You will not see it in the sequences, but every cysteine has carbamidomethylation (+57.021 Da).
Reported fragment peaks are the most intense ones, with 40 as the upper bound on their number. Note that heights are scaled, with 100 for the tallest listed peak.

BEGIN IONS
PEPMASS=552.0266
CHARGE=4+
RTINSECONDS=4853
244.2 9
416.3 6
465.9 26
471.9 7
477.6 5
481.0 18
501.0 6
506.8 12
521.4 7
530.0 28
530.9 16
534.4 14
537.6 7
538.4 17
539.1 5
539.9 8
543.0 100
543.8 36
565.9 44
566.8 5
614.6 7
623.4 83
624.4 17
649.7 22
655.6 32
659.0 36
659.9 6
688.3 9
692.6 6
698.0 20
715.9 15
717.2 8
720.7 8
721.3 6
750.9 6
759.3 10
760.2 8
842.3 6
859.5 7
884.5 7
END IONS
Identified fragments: 623.4 -> y(11)++, 565.9 -> y(10)++, 659.0 -> y(12)++, 655.6 -> y(17)+++, 465.9 -> y(8)++, 481.0 -> b(8)++, 538.4 -> b(9)++, 715.9 -> y(13)++, 506.8 -> y(14)+++, 759.3 -> y(14)++, 688.3 -> b(5), 521.4 -> y(9)-H2O++
Likeliest peptide: IKWMESNADAEVEDLKAQK
Match probability: 99%
Other contenders: none found
Monoisotopic mass: 2204.0783 Da | Mass error: -0.5 ppm | Matched intensity: 45% | Bonds covered: 7 of 18 | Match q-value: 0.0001 | Neutral mass: 2204.077 Da

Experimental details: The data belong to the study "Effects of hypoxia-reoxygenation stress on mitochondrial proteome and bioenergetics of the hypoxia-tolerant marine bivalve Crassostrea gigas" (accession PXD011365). Organism of origin: Magallana gigas. Sample conditions: material: gill mitochondria; extract: phosphoprotein-enriched mitochondrial proteins. Enzymatic digestion was performed using trypsin. Frag. method: CID. Expect fragment mass errors of up to 0.5 m/z.